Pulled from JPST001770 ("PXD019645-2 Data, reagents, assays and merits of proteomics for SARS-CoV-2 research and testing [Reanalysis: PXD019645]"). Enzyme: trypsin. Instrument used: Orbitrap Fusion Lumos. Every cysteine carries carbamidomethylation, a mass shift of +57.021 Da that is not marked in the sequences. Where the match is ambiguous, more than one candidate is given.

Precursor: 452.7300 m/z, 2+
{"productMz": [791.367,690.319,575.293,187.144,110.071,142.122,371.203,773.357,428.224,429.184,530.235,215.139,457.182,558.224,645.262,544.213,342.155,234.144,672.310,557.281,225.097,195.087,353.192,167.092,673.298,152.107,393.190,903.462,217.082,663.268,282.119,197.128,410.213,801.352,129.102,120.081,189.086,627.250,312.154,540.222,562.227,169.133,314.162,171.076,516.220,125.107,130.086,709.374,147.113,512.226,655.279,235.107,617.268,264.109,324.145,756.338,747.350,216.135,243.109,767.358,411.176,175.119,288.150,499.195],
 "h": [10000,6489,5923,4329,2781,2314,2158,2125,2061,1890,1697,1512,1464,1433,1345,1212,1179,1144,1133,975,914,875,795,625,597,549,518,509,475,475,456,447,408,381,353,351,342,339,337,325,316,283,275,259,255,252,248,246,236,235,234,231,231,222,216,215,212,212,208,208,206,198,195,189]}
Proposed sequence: ITDFGHSK
ID confidence: 99%
Modifications: none
Chemical formula: C40H61N11O13
Precursor error: +0.5 ppm
Explained intensity: 77%
Bond coverage: 7 of 7
Explained peaks:
110.071,imm H
120.081,imm F
129.102,y1-H2O+
130.086,y1-NH3+
147.113,y1+
167.092,GH-CO internal
187.144,a2+
189.086,TD-CO internal
195.087,GH internal
197.128,b2-H2O+
215.139,b2+
216.135,y2-H2O+
217.082,TD internal
225.097,HS internal
234.144,y2+
264.109,GHS-H2O internal
282.119,GHS internal
288.150,y5++
312.154,b3-H2O+
342.155,FGH internal
353.192,y3-H2O+
371.203,y3+
410.213,y4-H2O+
428.224,y4+
429.184,FGHS internal
457.182,DFGH internal
557.281,y5-H2O+
575.293,y5+
672.310,y6-H2O+
673.298,y6-NH3+
690.319,y6+
773.357,y7-H2O+
791.367,y7+